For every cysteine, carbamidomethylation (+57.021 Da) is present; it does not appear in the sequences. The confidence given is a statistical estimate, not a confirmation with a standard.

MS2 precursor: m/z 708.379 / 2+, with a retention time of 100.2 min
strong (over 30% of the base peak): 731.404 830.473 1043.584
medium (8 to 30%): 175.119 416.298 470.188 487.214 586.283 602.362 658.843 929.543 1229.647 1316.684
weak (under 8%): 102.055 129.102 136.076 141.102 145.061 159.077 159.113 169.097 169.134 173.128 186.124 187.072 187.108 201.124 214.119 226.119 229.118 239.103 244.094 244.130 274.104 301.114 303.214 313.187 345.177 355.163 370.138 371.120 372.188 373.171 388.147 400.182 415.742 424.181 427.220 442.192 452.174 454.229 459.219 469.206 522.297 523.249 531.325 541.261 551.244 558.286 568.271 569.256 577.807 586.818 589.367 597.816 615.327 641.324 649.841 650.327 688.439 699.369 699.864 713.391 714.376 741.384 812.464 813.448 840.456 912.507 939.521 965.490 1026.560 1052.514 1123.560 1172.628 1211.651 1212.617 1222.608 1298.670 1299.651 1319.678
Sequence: VSGENVVEADLKR (confident, 99%)
Mods: none
Share of listed intensity explained: 88%
Protein match: Cytochrome b-c1 complex subunit 2, mitochondrial (QCR2, P07257)
Protein positions: 187-199
Neutral mass: 1414.743 Da
Residues the ladder does not order: none
Peak annotations: y1+ 175.12, y2+ 303.21, y3+ 416.30, y4+ 531.33, y5+ 602.36, y6+ 731.40, y7+ 830.47, y7++ 415.74, y8+ 929.54, y9+ 1043.58, y9++ 522.30, y10+ 1172.63, y10++ 586.82, y11+ 1229.65, y11++ 615.33, y12+ 1316.68, y12++ 658.84, b2+ 187.11, b3+ 244.13, b4+ 373.17, b5+ 487.21, b6+ 586.28, y6-H2O+ 713.39, y6-NH3+ 714.38, y7-H2O+ 812.46, y7-NH3+ 813.45, y8-NH3+ 912.51, y9-NH3+ 1026.56, y10-H2O++ 577.81, y11-NH3+ 1212.62, y12-H2O+ 1298.67, y12-NH3+ 1299.65, y12-H2O++ 649.84, y12-NH3++ 650.33, b2-H2O+ 169.10, b3-H2O+ 226.12, b4-H2O+ 355.16, b5-H2O+ 469.21, b5-NH3+ 470.19, b6-H2O+ 568.27, b6-NH3+ 569.26, a2+ 159.11, a4+ 345.18, a5+ 459.22, a6+ 558.29, prec-H2O++ 699.37, prec-NH3++ 699.86, int SG 145.06, int GE-CO 159.08, int NV-CO 186.12, int GE 187.07, int VE-CO 201.12, int NV 214.12, int VE 229.12, int EN 244.09, int SGE 274.10, int GEN 301.11, int NVV 313.19, int SGEN 388.15, int GENV 400.18, immonium E 102.06

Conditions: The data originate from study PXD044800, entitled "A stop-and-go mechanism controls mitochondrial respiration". Species sampled: Saccharomyces cerevisiae. Conditions of this sample: material: mitochondria. Enzyme: trypsin. Spectra were acquired on Orbitrap Exploris 480.